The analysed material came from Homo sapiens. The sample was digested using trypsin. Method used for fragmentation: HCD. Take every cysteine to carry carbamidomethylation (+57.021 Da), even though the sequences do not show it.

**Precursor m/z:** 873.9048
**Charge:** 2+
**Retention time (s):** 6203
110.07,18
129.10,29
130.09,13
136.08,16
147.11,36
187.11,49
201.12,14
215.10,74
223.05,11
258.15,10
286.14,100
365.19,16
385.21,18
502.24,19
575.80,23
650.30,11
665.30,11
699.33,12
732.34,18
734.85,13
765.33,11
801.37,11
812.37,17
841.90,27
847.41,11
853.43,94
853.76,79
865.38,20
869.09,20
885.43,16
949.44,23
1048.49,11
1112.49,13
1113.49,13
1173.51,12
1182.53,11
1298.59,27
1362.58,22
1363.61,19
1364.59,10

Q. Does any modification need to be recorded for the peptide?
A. Yes, specifically oxidation on M12.

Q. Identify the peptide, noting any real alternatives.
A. DVAVSYYHFYHM[Oxidation]AK
Probability correct: 99%

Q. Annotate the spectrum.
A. 110.07 is imm H; 129.10 is y1-H2O; 130.09 is y1-NH3; 136.08 is imm Y; 147.11 is y1; 187.11 is a2; 201.12 is y2-NH3; 215.10 is b2; 258.15 is a3; 286.14 is b3; 365.19 is y3; 385.21 is b4; 502.24 is y4; 665.30 is y5; 765.33 is b12 2+; 812.37 is y6; 841.90 is prec-CH4SO 2+; 865.38 is prec-NH3 2+; 949.44 is y7; 1112.49 is y8; 1113.49 is y8 13C; 1298.59 is y10-CH4SO; 1362.58 is y10; 1364.59 is b11-H2O

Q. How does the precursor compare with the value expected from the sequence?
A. Theoretical m/z 873.9009; mass error +4.5 ppm.

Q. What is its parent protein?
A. Sulfotransferase 1A1 (SULT1A1, P50225), residues 134 to 147; the same sequence is also encoded elsewhere (other genes: 1).

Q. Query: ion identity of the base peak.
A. At m/z 286.14 the ion is b3, which denotes the first 3 residues (DVA), charge 1+.